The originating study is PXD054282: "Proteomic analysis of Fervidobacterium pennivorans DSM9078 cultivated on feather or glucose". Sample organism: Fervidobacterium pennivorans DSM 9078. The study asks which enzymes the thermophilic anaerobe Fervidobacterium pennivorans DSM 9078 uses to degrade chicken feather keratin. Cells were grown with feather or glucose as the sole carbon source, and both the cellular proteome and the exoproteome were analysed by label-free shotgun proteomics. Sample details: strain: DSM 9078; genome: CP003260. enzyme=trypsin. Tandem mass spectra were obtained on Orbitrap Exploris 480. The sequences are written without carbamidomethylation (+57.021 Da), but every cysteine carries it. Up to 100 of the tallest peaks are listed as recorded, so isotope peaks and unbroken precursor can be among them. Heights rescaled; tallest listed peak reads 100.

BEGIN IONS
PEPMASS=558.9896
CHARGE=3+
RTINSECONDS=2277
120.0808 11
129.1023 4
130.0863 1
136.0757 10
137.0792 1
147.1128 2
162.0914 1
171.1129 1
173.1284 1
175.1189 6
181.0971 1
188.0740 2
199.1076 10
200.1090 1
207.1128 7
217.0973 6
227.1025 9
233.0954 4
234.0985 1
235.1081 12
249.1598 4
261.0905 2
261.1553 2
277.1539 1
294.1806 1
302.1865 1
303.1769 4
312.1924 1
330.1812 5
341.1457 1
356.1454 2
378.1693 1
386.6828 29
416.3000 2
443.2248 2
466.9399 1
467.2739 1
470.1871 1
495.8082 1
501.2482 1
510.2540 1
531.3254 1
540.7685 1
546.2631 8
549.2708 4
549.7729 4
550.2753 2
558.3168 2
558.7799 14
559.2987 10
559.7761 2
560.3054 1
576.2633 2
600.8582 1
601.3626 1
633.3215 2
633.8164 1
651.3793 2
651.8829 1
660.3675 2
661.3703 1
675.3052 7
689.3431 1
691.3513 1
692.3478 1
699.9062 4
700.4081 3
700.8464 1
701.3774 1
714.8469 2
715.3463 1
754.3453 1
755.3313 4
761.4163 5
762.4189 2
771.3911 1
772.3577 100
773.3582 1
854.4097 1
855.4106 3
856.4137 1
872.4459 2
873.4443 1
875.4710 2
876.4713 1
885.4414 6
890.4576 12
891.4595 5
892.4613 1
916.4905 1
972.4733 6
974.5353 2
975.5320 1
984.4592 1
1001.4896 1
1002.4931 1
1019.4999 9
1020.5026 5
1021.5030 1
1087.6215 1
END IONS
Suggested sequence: LYPTLLVNKDTNRK, 0.90
Modified residues: none | Molecular formula: C75H127N21O22 | Calculated mass: 1673.9465 Da | Precursor error: +0.3 ppm | Cleavages seen: 9 of 13 | From protein: Ribosome biogenesis GTPase A (Ferpe_1041, H9UCA5) | Measured neutral mass: 1673.947 Da | Residues the ladder does not order: L1-Y2, D10-R13
Peak annotations:
- y1-18, 129.1023
- y1-17, 130.0863
- Y immonium, 136.0757
- Y immonium M+1, 137.0792
- y1, 147.1128
- a2, 249.1598
- b2, 277.1539
- y12^3, 466.9399
- y12^3 M+1, 467.2739
- y10^2, 600.8582
- y10^2 M+1, 601.3626
- y5, 633.3215
- y11^2, 651.3793
- y11^2 M+1, 651.8829
- y12^2, 699.9062
- y12^2 M+1, 700.4081
- y6, 761.4163
- y6 M+1, 762.4189
- y7, 875.4710
- y7 M+1, 876.4713
- y8, 974.5353
- y8 M+1, 975.5320
- y9, 1087.6215